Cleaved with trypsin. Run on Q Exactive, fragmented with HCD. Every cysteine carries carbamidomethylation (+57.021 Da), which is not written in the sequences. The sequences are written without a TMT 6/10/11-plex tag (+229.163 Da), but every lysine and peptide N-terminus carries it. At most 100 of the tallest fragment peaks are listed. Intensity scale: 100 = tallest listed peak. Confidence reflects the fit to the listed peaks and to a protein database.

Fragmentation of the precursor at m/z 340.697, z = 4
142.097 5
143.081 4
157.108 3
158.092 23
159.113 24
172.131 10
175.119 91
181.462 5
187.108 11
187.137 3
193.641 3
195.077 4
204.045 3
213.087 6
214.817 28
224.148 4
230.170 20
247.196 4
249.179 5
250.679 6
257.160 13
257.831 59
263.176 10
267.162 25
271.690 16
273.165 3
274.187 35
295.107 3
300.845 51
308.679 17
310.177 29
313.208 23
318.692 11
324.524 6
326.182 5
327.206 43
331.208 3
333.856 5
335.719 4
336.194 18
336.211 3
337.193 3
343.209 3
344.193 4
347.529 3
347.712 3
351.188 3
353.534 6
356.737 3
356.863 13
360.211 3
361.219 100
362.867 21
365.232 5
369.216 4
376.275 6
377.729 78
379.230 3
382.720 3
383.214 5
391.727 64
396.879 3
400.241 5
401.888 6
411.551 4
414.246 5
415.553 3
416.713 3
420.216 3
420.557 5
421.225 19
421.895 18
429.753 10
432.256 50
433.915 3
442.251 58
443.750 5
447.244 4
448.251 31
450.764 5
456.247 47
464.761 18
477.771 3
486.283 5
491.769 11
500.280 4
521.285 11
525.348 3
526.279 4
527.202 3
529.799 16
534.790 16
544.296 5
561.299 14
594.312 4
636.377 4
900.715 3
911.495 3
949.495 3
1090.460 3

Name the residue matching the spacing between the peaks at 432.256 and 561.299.
A difference of 129.043 is observed; it matches glutamate (E), residue mass 129.043.

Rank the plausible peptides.
RRQEEASVR - 99%

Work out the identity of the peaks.
175.119 [y1], 274.187 [y2], 361.219 [y3], 432.256 [y4], 561.299 [y5], 193.641 [b1^2+], 271.690 [b2^2+], 181.462 [b2^3+], 335.719 [b3^2+], 224.148 [b3^3+], 400.241 [b4^2+], 267.162 [b4^3+], 464.761 [b5^2+], 310.177 [b5^3+], 500.280 [b6^2+], 333.856 [b6^3+], 362.867 [b7^3+], 157.108 [y1-18], 158.092 [y1-17], 257.160 [y2-17], 343.209 [y3-18], 344.193 [y3-17], 414.246 [y4-18], 525.348 [b2-17], 263.176 [b2-17^2+], 327.206 [b3-17^2+], 391.727 [b4-17^2+], 911.495 [b5-17], 456.247 [b5-17^2+], 491.769 [b6-17^2+], 534.790 [b7-18^2+], 336.194 [precursor-18^4+], 159.113 [internal-SV-28], 187.108 [internal-SV], 230.170 [intact tag]

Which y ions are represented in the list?
y1, y2, y3, y4 and y5.

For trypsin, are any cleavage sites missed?
Yes, 2; the enzyme did not cut after R1 and R2.

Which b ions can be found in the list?
b1, b2, b3, b4, b5, b6 and b7.